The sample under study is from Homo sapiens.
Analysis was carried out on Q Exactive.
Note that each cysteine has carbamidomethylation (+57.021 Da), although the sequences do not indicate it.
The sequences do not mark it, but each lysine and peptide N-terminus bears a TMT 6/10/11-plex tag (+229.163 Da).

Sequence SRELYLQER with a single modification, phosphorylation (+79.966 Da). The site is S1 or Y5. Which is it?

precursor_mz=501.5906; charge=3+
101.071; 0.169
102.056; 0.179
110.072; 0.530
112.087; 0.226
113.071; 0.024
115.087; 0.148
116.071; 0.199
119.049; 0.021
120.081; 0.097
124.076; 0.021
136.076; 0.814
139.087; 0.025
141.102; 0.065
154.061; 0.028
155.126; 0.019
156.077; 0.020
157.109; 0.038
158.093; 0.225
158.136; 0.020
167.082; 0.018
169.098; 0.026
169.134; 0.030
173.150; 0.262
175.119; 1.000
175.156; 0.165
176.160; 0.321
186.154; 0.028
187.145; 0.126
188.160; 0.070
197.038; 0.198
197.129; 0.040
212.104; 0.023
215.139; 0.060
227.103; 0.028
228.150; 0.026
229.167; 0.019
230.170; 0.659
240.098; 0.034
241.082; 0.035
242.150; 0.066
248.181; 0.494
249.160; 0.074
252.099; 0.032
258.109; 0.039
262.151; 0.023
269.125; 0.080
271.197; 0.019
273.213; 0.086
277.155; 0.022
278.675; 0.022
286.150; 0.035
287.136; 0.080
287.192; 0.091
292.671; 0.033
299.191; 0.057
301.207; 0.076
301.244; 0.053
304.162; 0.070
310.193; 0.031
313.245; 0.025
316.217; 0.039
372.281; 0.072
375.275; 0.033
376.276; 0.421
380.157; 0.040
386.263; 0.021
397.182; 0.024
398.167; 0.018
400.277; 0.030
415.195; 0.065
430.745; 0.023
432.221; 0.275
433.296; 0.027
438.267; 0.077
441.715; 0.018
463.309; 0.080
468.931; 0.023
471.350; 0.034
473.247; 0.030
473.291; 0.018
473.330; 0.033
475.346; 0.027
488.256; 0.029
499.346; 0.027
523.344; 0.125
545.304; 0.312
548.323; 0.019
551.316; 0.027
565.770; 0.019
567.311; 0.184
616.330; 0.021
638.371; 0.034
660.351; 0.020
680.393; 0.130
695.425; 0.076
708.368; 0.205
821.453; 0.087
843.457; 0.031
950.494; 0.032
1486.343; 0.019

Supporting ion data: y5 at 708.368, y6 at 821.453 and y7 at 950.494. Fit: S1, not Y5. It is on S1, making the peptide S(ph)RELYLQER.

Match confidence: 99%
Peak annotations:
* 101.071 = imm(Q)
* 102.056 = imm(E)
* 112.087 = imm(R-NH3)
* 136.076 = imm(Y)
* 157.109 = y1-H2O
* 158.093 = y1-NH3
* 175.119 = y1
* 228.150 = b2-H3PO4^2
* 230.170 = tag ion
* 286.150 = y2-H2O
* 287.136 = y2-NH3
* 292.671 = b3-H3PO4^2
* 304.162 = y2
* 415.195 = y3-NH3
* 430.745 = b5-H3PO4^2
* 432.221 = y3
* 468.931 = prec-H3PO4^3
* 545.304 = y4
* 551.316 = b7-H3PO4^2
* 708.368 = y5
* 821.453 = y6
* 950.494 = y7